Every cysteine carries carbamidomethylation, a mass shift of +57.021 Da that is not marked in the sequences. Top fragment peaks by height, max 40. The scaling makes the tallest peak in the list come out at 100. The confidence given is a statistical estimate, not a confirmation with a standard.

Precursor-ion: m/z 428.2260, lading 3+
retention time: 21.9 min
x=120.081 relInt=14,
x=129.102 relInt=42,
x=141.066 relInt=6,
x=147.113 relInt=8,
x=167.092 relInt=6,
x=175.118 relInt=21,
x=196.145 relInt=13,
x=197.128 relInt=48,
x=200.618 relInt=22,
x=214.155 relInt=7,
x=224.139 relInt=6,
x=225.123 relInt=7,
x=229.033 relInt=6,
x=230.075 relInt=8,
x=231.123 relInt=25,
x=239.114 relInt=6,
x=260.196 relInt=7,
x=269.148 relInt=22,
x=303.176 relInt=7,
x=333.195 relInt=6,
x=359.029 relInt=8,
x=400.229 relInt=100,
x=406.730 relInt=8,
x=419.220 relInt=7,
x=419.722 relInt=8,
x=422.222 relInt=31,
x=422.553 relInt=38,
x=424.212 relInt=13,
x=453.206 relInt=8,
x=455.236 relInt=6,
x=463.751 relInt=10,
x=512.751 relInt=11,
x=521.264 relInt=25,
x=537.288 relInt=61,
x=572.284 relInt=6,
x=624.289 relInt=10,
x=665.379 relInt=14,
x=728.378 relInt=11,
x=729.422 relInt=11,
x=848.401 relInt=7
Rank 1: QLDNFKHPQR
Conf.: 99%
Could also be: none
PTMs: none; Error: -1.3 ppm; Share of listed intensity explained: 65%; Protein: RNA-binding protein 12B (RBM12B, Q8IXT5); Residues: 536-545; Species: Homo sapiens; Observed mass: 1281.656 Da
Fragment ions:
m/z 120.08: imm(F)
m/z 175.12: y1+
m/z 200.62: y3++
m/z 214.16: a2+
m/z 224.14: b2-H2O+
m/z 225.12: b2-NH3+
m/z 230.08: internal DN
m/z 269.15: y4++
m/z 303.18: y2+
m/z 333.20: y5++
m/z 400.23: y3+
m/z 406.73: y6++
m/z 422.22: p-H2O+++
m/z 422.55: p-NH3+++
m/z 453.21: b4-H2O+
m/z 455.24: y7-NH3++
m/z 463.75: y7++
m/z 512.75: y8-NH3++
m/z 521.26: y8++
m/z 537.29: y4+
m/z 665.38: y5+
m/z 728.38: b6-H2O+

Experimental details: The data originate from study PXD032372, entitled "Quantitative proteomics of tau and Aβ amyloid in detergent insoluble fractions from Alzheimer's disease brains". Species sampled: Homo sapiens. Sarkosyl-insoluble pellets from frontal cortex of Alzheimer's disease brains were analysed by quantitative proteomics to measure amyloid-beta and tau peptides and their modifications. All runs are from AD brains; there is no control group. Enzyme: trypsin. Setup: Orbitrap Eclipse, HCD.